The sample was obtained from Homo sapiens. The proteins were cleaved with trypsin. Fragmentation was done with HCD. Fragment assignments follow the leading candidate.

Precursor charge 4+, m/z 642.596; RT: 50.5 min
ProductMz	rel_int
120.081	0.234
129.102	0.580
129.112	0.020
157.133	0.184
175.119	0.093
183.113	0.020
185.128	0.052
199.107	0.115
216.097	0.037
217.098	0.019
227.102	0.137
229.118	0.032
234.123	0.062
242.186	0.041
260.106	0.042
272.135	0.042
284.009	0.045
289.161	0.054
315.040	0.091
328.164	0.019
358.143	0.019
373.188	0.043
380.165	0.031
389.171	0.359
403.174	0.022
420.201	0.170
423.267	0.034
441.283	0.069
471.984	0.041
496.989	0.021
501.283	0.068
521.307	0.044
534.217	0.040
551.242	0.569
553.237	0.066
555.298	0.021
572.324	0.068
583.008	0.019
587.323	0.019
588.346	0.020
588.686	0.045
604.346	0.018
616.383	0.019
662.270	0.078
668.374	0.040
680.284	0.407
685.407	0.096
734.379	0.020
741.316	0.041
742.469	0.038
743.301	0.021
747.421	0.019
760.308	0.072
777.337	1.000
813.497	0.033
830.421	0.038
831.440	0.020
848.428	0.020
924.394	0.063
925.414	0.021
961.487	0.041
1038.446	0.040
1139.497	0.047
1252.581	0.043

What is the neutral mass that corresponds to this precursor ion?
In daltons, 2566.355, from (m/z − 1.00728) × 4.

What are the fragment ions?
y(1)+ +R	175.12
y(2)+ +N	289.16
y(3)+ +M	420.20
y(4)+ +M	551.24
y(5)+ +E	680.28
y(6)+ +P	777.34
y(6)++	389.17
y(7)+ +F	924.39
y(8)+ +N	1038.45
y(9)+ +T	1139.50
y(10)+ +L	1252.58
b(2)+ +AL	185.13
b(4)+ +KQ	441.28
b(5)+ +M	572.32
b(6)+ +I	685.41
b(7)+ +K	813.50
y(2)-NH3+	272.14
y(3)-NH3+	403.17
y(4)-NH3+	534.22
y(5)-H2O+	662.27
y(6)-NH3+	760.31
y(6)-H2O++	380.17
b(4)-H2O+	423.27
b(5)-NH3+	555.30
b(6)-NH3+	668.37
a(2)+	157.13
internal PE-CO	199.11
internal TN	216.10
internal PE	227.10
internal LK	242.19
internal QM	260.11
internal PEM	358.14
internal QMI	373.19
internal LKQM	501.28
immonium F	120.08
immonium R	129.11

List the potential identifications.
1. ALKQMIKINFKLTNFPEMMNR (confidence 0.99)

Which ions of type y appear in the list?
y1, y2, y3, y4, y5, y6, y7, y8, y9 and y10.

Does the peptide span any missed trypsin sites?
3, after K3, K7 and K11.

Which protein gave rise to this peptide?
COP9 signalosome complex subunit 2 (COPS2, P61201), residues 71 to 91.

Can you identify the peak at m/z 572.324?
That peak, m/z 572.324, is b(5)+: the first 5 residues (ALKQM), charge 1+.